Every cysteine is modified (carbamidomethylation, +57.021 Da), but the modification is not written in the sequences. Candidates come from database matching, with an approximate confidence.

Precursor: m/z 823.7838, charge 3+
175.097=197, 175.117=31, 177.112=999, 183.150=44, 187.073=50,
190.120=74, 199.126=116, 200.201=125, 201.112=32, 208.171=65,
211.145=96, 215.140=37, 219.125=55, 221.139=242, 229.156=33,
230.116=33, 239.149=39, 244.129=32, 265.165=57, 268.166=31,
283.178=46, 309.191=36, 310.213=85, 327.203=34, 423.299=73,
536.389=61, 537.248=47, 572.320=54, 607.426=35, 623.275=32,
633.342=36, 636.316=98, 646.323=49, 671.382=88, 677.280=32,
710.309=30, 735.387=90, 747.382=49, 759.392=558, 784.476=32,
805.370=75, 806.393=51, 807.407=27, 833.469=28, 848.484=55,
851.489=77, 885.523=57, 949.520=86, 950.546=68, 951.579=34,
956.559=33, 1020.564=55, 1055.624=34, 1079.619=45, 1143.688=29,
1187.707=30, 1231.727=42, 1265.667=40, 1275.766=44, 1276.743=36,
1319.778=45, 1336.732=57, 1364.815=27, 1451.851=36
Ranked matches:
1. PLVIIAEDVEGEALATLVVNTM[+15.9949]R: confident, 99%
Calculated mass: 2468.3196 Da | Error: +4.0 ppm | Share of listed intensity explained: 27% | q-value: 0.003 | Precursor neutral mass: 2468.330 Da | Order not shown by the fragments: P1-L2, E7-D8, G11-E12, N20-M22
Peak labels: 175.117 = y_1 | 537.248 = y_4 | 636.316 = y_5 | 735.387 = y_6 | 848.484 = y_7 | 949.520 = y_8 | 1020.564 = y_9 | 211.145 = b_2 | 310.213 = b_3 | 423.299 = b_4 | 536.389 = b_5 | 607.426 = b_6 | 851.489 = b_8 | 950.546 = b_9 | 1079.619 = b_10 | 1265.667 = b_12 | 1336.732 = b_13 | 572.320 = y_5-CH4SO | 784.476 = y_7-CH4SO | 885.523 = y_8-CH4SO | 956.559 = y_9-CH4SO | 833.469 = b_8-H2O | 183.150 = a_2

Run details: The sample was digested using trypsin. Instrument = Orbitrap Exploris 240; fragmentation = HCD.